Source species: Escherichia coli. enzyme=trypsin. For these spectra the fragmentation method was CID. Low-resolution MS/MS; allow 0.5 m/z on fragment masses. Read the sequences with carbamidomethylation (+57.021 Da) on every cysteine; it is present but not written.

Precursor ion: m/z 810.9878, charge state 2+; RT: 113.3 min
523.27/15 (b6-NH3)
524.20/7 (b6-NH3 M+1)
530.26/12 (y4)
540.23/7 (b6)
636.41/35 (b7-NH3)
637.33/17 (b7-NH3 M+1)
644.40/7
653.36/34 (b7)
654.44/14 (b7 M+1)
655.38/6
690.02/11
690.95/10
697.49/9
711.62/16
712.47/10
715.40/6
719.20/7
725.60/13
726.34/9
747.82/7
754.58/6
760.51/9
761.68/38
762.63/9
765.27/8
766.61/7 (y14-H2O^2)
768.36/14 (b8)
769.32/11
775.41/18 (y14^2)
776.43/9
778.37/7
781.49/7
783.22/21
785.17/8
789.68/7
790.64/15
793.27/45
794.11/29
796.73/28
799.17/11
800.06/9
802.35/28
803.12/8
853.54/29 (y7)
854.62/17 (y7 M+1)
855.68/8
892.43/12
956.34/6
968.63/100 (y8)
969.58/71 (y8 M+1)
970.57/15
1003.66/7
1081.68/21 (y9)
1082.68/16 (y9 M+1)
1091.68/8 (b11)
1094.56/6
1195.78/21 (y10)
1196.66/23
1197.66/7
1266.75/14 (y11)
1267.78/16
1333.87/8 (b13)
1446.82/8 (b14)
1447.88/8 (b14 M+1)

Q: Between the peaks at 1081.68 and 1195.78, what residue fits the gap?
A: The spacing of 114.10 matches asparagine (N), whose residue mass is 114.04.

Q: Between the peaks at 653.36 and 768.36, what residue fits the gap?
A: Between the peaks lies a gap of 115.00, matching aspartate (D), for which the residue mass is 115.03.

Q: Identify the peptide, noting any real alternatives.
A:
1. AVALANIDPIIELIR, 99%

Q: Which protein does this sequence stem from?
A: DNA gyrase subunit A (gyrA, P0AES4), residues 384 to 398.

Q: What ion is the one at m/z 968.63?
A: m/z 968.63 is identified as y8, representing the last 8 residues (DPIIELIR), charge 1+.

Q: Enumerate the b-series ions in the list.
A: b6, b7, b8, b11, b13 and b14.